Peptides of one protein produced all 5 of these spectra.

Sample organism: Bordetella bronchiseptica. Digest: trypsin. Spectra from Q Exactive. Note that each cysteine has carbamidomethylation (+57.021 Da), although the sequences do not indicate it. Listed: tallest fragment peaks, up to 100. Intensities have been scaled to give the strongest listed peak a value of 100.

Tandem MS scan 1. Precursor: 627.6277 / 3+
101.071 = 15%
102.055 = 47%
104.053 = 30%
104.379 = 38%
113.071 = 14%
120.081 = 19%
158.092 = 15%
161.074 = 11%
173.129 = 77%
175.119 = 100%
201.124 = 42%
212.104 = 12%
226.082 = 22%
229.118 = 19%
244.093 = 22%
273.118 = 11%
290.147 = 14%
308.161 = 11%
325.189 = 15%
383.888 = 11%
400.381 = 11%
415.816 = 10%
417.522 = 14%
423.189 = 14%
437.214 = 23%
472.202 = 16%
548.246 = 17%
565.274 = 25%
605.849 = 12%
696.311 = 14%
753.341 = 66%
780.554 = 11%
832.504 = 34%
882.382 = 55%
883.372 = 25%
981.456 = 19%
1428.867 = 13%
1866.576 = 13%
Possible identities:
  SLENELDVVEGMQFDR, 0.99
Matched peaks:
* 175.119 = y1
* 290.147 = y2
* 437.214 = y3
* 565.274 = y4
* 696.311 = y5
* 753.341 = y6
* 882.382 = y7
* 981.456 = y8
* 201.124 = b2
* 158.092 = y1-NH3
* 273.118 = y2-NH3
* 548.246 = y4-NH3
* 173.129 = a2
* 226.082 = int. EN-H2O
* 229.118 = int. LD
* 244.093 = int. EN
* 472.202 = int. NELD
* 101.071 = Imm-Q
* 102.055 = Imm-E
* 104.053 = Imm-M
* 120.081 = Imm-F

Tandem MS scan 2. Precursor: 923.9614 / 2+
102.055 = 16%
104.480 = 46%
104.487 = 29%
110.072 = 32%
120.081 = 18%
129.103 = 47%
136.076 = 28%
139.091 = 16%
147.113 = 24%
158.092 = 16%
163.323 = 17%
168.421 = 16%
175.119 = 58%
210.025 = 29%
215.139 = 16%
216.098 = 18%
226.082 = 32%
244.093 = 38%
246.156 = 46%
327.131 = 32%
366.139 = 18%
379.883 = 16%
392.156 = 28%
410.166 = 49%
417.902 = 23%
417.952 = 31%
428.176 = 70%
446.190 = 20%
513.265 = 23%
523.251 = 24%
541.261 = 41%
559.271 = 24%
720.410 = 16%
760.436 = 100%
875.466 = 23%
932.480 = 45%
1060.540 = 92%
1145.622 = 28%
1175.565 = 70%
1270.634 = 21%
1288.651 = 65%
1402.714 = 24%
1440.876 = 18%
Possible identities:
  ENTTIIDGAGDGKSIEAR, 0.99
Matched peaks:
* 175.119 = y1
* 246.156 = y2
* 760.436 = y7
* 875.466 = y8
* 932.480 = y9
* 1060.540 = y11
* 1175.565 = y12
* 1288.651 = y13
* 244.093 = b2
* 446.190 = b4
* 559.271 = b5
* 158.092 = y1-NH3
* 1270.634 = y13-H2O
* 226.082 = b2-H2O
* 327.131 = b3-H2O
* 428.176 = b4-H2O
* 541.261 = b5-H2O
* 102.055 = a1
* 216.098 = a2
* 215.139 = int. TI

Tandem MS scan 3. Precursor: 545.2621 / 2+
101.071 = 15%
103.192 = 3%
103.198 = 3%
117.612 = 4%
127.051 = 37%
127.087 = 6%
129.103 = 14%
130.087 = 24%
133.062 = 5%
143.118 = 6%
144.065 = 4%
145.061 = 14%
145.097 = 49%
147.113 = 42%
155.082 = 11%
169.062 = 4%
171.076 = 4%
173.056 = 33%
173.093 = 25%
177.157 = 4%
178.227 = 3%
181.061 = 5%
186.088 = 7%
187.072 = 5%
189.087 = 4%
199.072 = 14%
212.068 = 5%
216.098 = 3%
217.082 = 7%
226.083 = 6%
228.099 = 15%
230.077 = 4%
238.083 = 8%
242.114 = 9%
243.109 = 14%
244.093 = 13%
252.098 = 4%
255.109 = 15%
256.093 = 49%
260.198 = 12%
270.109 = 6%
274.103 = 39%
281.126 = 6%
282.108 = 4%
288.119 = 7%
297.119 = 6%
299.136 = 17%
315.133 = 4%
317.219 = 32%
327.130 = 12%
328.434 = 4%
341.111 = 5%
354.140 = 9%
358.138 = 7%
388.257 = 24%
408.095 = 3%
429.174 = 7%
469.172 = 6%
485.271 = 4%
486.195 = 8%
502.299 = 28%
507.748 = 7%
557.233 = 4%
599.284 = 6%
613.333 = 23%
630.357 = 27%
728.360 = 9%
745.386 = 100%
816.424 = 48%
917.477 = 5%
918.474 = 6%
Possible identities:
  GDTADQNAGIK, 0.99
Matched peaks:
* 147.113 = y1
* 260.198 = y2
* 317.219 = y3
* 388.257 = y4
* 502.299 = y5
* 630.357 = y6
* 745.386 = y7
* 816.424 = y8
* 917.477 = y9
* 173.056 = b2
* 274.103 = b3
* 129.103 = y1-H2O
* 130.087 = y1-NH3
* 485.271 = y5-NH3
* 613.333 = y6-NH3
* 728.360 = y7-NH3
* 507.748 = y10-H2O^2
* 256.093 = b3-H2O
* 327.130 = b4-H2O
* 145.061 = a2
* 145.097 = int. TA-CO
* 155.082 = int. TA-H2O
* 173.093 = int. TA
* 186.088 = int. NA
* 187.072 = int. AD
* 189.087 = int. DT-CO
* 199.072 = int. DT-H2O
* 216.098 = int. DQ-CO
* 217.082 = int. DT
* 243.109 = int. QN
* 244.093 = int. DQ
* 270.109 = int. DTA-H2O
* 288.119 = int. DTA
* 315.133 = int. ADQ
* 358.138 = int. DQN
* 429.174 = int. ADQN
* 101.071 = Imm-Q
* 918.474 = y9 isotope

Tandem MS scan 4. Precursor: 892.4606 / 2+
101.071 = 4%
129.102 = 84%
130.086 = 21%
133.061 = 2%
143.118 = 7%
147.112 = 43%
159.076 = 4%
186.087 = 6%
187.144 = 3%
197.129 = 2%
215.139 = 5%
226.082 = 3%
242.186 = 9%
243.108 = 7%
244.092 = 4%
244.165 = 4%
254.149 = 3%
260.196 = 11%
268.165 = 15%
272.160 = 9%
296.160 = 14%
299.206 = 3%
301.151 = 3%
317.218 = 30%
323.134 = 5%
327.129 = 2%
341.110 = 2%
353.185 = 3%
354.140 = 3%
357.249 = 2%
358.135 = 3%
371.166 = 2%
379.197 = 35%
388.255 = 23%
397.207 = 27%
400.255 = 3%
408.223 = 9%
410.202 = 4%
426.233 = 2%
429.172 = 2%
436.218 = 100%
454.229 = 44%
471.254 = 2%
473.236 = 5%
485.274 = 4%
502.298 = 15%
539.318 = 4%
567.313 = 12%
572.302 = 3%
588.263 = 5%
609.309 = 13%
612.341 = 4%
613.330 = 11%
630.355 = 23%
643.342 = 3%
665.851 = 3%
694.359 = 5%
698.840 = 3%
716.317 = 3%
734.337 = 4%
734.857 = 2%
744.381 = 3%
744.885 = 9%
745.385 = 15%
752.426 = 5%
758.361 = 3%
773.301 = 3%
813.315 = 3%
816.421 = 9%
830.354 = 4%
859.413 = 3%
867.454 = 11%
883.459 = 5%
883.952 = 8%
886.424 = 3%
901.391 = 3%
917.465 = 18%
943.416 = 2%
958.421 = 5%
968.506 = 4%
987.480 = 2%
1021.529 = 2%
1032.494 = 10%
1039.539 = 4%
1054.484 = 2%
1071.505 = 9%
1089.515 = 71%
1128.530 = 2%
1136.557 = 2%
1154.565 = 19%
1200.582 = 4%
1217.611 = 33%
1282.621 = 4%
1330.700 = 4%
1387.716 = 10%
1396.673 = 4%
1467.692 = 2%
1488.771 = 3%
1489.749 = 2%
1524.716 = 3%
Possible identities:
  [-17.0265]-QAITGLKGDTADQNAGIK, 0.99
Matched peaks:
* 147.112 = y1
* 260.196 = y2
* 317.218 = y3
* 388.255 = y4
* 502.298 = y5
* 630.355 = y6
* 745.385 = y7
* 816.421 = y8
* 917.465 = y9
* 1032.494 = y10
* 1089.515 = y11
* 1217.611 = y12
* 609.309 = y12^2
* 1330.700 = y13
* 665.851 = y13^2
* 1387.716 = y14
* 694.359 = y14^2
* 1488.771 = y15
* 744.885 = y15^2
* 296.160 = b3
* 397.207 = b4
* 454.229 = b5
* 567.313 = b6
* 752.426 = b8
* 867.454 = b9
* 968.506 = b10
* 1039.539 = b11
* 1154.565 = b12
* 1282.621 = b13
* 1396.673 = b14
* 698.840 = b14^2
* 1467.692 = b15
* 1524.716 = b16
* 129.102 = y1-H2O
* 130.086 = y1-NH3
* 242.186 = y2-H2O
* 299.206 = y3-H2O
* 485.274 = y5-NH3
* 613.330 = y6-NH3
* 1071.505 = y11-H2O
* 1200.582 = y12-NH3
* 379.197 = b4-H2O
* 436.218 = b5-H2O
* 1021.529 = b11-H2O
* 1136.557 = b12-H2O
* 268.165 = a3
* 426.233 = a5
* 539.318 = a6
* 883.459 = parent-H2O^2
* 883.952 = parent-NH3^2
* 159.076 = int. TG
* 186.087 = int. NA
* 187.144 = int. IT-CO
* 197.129 = int. IT-H2O
* 215.139 = int. IT
* 243.108 = int. QN
* 244.092 = int. DQ
* 254.149 = int. ITG-H2O
* 272.160 = int. ITG
* 301.151 = int. KGD
* 358.135 = int. DQN
* 371.166 = int. QNAG
* 400.255 = int. TGLK
* 429.172 = int. ADQN
* 101.071 = Imm-Q

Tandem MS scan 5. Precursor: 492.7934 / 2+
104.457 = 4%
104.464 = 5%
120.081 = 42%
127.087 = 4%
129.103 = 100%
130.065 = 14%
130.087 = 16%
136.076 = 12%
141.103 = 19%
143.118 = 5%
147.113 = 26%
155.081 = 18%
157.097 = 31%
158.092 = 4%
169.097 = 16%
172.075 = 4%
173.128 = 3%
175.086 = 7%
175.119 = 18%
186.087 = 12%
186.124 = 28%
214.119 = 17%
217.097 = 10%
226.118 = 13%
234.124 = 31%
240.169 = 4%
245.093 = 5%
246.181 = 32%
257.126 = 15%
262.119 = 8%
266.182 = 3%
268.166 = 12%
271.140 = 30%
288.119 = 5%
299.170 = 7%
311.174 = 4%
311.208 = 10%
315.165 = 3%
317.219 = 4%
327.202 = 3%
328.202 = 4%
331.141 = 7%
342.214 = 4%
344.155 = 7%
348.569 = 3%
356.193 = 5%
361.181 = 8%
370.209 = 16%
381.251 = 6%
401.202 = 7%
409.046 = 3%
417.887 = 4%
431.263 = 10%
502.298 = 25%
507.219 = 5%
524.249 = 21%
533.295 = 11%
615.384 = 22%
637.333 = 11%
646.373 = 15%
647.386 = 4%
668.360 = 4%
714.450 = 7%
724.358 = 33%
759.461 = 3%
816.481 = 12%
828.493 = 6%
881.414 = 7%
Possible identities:
  GVNVLANAVK, 0.99
Matched peaks:
* 147.113 = y1
* 246.181 = y2
* 317.219 = y3
* 431.263 = y4
* 502.298 = y5
* 615.384 = y6
* 714.450 = y7
* 828.493 = y8
* 157.097 = b2
* 271.140 = b3
* 370.209 = b4
* 130.087 = y1-NH3
* 129.103 = a2
* 342.214 = a4
* 257.126 = int. ANA
* 299.170 = int. LAN
* 327.202 = int. NVL
* 356.193 = int. ANAV

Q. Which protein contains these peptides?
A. Chaperonin GroEL (groEL, Q7WNS4).

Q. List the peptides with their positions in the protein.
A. GVNVLANAVK (19-28), SLENELDVVEGMQFDR (182-197), ENTTIIDGAGDGKSIEAR (328-345), QAITGLKGDTADQNAGIK (424-441), GDTADQNAGIK (431-441).

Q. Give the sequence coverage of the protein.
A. 11% (62 of 547 residues).